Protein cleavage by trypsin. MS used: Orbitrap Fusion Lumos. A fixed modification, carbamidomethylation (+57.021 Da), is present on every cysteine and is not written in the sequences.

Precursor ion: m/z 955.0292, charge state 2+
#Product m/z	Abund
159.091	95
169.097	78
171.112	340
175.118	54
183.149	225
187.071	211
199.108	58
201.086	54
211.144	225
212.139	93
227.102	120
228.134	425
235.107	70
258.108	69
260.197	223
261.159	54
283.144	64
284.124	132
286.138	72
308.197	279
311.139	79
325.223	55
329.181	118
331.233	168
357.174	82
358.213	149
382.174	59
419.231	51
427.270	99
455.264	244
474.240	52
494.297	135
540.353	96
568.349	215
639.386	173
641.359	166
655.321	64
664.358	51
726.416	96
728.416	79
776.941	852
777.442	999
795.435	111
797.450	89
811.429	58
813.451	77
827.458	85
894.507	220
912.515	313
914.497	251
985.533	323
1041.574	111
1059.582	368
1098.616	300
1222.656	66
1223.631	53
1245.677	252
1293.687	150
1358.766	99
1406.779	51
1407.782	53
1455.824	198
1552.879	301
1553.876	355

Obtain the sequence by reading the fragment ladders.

Neutral mass 1908.044 Da (precursor m/z 955.0292, 2+).

y fragments, read from the C-terminus, starting with one water and one proton (19.018):
y2 260.197: +241.179 = a mass that would fit K + L/I
y3 331.233: +71.036 = A
y4 494.297: +163.064 = Y
y5 641.359: +147.062 = F
y? 827.458: +186.099 = a mass that would fit W, or S + V
y? 914.497: +87.039 = S
y? 985.533: +71.036 = A
y? 1098.616: +113.083 = L/I
y? 1245.677: +147.061 = F
y? 1358.766: +113.089 = L/I
y? 1455.824: +97.058 = P
y? 1552.879: +97.055 = P
From the last y ion to the whole peptide (MH+): 356.17 = an unassigned stretch

We read the b series from the N-terminus, starting from a proton (1.007):
b2 171.112: +170.105 = a mass that would fit A + V, or G + L/I
b3 228.134: +57.022 = G
b4 357.174: +129.040 = E
b? 664.358: +307.184 = an unassigned stretch
b? 811.429: +147.071 = F

Together the steps give {170.105}GEPPLFLAS{186.099}FYA{241.179}, with each open stretch written as its mass. I and L are not distinguished.

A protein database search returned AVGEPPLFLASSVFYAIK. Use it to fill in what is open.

170.105: AV, 170.106 by calculation
186.099: SV, 186.100 by calculation
241.179: IK, 241.179 by calculation
The whole peptide comes to 1908.040 Da, against 1908.044 measured.

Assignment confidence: 99%
Assigned peaks:
* 171.112 = b2
* 183.149 = int PL-CO
* 187.071 = int GE
* 199.108 = int EP-CO
* 211.144 = int PL
* 227.102 = int EP
* 228.134 = b3
* 235.107 = int YA
* 260.197 = y2
* 261.159 = int LF
* 283.144 = int FY-CO
* 284.124 = int GEP
* 286.138 = int VGE
* 308.197 = int PPL
* 311.139 = int FY
* 329.181 = a4
* 331.233 = y3
* 357.174 = b4
* 358.213 = int PLF
* 382.174 = int FYA
* 419.231 = int FLAS
* 455.264 = int PPLF
* 494.297 = y4
* 568.349 = int PPLFL
* 639.386 = int PPLFLA
* 641.359 = y5
* 664.358 = b7
* 728.416 = y13²⁺
* 776.941 = y14²⁺
* 777.442 = y14²⁺+i
* 811.429 = b8
* 827.458 = y7
* 914.497 = y8
* 985.533 = y9
* 1098.616 = y10
* 1245.677 = y11
* 1358.766 = y12
* 1455.824 = y13
* 1552.879 = y14
* 1553.876 = y14+i